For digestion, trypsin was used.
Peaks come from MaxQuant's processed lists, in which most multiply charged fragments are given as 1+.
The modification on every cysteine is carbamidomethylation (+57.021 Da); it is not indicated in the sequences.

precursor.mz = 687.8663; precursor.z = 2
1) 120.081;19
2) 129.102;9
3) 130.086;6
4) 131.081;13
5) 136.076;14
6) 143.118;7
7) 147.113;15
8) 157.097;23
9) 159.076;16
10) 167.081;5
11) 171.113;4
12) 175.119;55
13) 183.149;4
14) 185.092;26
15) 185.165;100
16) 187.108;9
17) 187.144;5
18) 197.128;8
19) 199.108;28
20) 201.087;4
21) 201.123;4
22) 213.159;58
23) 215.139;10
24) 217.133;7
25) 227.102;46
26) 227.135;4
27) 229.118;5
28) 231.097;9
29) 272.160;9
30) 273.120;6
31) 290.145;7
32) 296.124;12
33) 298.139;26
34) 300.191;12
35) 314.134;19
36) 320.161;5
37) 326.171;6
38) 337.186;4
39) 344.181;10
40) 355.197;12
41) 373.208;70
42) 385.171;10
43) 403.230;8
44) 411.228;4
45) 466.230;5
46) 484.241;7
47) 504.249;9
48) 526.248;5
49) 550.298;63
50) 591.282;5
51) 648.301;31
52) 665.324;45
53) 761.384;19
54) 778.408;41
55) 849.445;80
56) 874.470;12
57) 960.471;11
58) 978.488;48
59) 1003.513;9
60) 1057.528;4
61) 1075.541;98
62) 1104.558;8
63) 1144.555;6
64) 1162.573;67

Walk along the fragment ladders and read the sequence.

The precursor sits at m/z 687.8663 with charge 2+, so the neutral mass is 1373.718 Da.

y-ion ladder, read starting at the C-terminus, from H2O plus a proton (19.018):
y1 175.119: +156.101 = R
y2 290.145: +115.026 = D
y3 403.230: +113.085 = L/I
y4 550.298: +147.068 = F
y5 665.324: +115.026 = D
y6 778.408: +113.084 = L/I
y7 849.445: +71.037 = A
y8 978.488: +129.043 = E
y9 1075.541: +97.053 = P
y10 1162.573: +87.032 = S
From the last y ion up to MH+: 212.15 = a gap that may be L/I + V (this step gives no order)

Stepping through the b ions from the N-terminus, beginning from a proton (1.007):
b2 213.159: +212.152 = a gap that may be L/I + V (this step gives no order)
b3 300.191: +87.032 = S

From these steps alone: [gap 212.152]SPEALDFLDR. L = Leu or Ile.

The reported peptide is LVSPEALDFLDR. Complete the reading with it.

Gap 212.152 -> LV (212.152)
The whole peptide comes to 1373.719 Da, against 1373.718 measured.

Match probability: 0.99
Interpreted peaks: {"immonium F": 120.08, "SP-CO internal": 157.10, "SP-H2O internal": 167.08, "y1+": 175.12, "SP internal": 185.09, "a2+": 185.17, "VS internal": 187.11, "PE-CO internal": 199.11, "EA internal": 201.09, "LD-CO internal": 201.12, "b2+": 213.16, "PE internal": 227.10, "LD internal": 229.12, "y2-NH3+": 273.12, "y2+": 290.15, "SPE-H2O internal": 296.12, "PEA internal": 298.14, "b3+": 300.19, "SPE internal": 314.13, "SPEA internal": 385.17, "y3+": 403.23, "PEALD internal": 526.25, "y4+": 550.30, "y5-NH3+": 648.30, "y5+": 665.32, "y6-NH3+": 761.38, "y6+": 778.41, "y7+": 849.45, "y8-H2O+": 960.47, "y8+": 978.49, "y9-H2O+": 1057.53, "y9+": 1075.54, "y10-H2O+": 1144.56, "y10+": 1162.57}